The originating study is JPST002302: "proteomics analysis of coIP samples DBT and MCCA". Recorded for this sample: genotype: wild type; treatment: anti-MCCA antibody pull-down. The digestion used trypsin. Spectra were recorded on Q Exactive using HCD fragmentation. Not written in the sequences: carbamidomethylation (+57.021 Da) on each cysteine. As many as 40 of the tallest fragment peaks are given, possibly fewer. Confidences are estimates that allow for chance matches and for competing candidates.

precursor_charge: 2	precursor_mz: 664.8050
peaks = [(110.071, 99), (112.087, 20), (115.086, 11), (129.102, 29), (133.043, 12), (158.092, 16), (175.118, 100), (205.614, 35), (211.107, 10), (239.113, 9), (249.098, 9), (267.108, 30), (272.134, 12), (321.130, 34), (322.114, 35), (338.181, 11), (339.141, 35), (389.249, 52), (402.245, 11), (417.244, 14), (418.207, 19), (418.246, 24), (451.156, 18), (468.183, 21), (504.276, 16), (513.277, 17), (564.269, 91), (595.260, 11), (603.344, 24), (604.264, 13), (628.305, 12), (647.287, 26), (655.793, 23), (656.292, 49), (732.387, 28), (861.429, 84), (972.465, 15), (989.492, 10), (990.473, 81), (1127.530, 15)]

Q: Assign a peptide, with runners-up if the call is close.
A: SNHEEEVN[Deamidated]TLR
Match probability: 99%

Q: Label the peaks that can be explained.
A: 175.118 = y1, 389.249 = y3, 504.276 = y4, 603.344 = y5, 732.387 = y6, 861.429 = y7, 990.473 = y8, 1127.530 = y9, 564.269 = y9 2+, 339.141 = b3, 468.183 = b4, 158.092 = y1-NH3, 972.465 = y8-H2O, 321.130 = b3-H2O, 322.114 = b3-NH3, 451.156 = b4-NH3, 656.292 = parent-NH3 2+, 239.113 = HE-CO internal, 249.098 = HE-H2O internal, 267.108 = HE internal, 110.071 = H immonium, 112.087 = R-NH3 immonium

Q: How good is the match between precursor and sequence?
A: From the calculated m/z, 664.8075, an error of -3.7 ppm follows.